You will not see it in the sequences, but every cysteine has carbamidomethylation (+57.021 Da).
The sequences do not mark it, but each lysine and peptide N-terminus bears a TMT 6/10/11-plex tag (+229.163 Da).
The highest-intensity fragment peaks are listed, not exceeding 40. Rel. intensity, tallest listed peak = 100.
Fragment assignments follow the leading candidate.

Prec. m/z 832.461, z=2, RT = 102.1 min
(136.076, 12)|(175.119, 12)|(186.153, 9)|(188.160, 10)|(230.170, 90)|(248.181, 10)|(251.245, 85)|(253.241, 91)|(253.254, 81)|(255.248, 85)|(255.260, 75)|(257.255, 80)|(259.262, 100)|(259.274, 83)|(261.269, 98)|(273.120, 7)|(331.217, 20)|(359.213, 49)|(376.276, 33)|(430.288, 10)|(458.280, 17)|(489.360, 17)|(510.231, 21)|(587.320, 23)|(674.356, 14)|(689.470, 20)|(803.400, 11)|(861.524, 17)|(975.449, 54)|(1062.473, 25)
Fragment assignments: 376.28 = y1 +K | 489.36 = y2 +I | 689.47 = y4 +SI | 861.52 = y6 +GD | 359.21 = b1 +E | 458.28 = b2 +V | 587.32 = b3 +E | 674.36 = b4 +S | 803.40 = b5 +E | 975.45 = b7 +GD | 1062.47 = b8 +S | 331.22 = a1 | 430.29 = a2 | 230.17 = intact tag
Plausible peptides:
- EVESEGDSIIK [99%]
Modifications: only the fixed ones
Theoretical neutral mass: 1662.9082 Da
Matched intensity: 32%
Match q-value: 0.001
Observed mass: 1662.907 Da

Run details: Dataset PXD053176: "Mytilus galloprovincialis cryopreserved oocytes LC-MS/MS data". Material from Mytilus galloprovincialis was analysed. Proteolytic enzyme: trypsin. Measurements were performed with LTQ Orbitrap Elite as the instrument.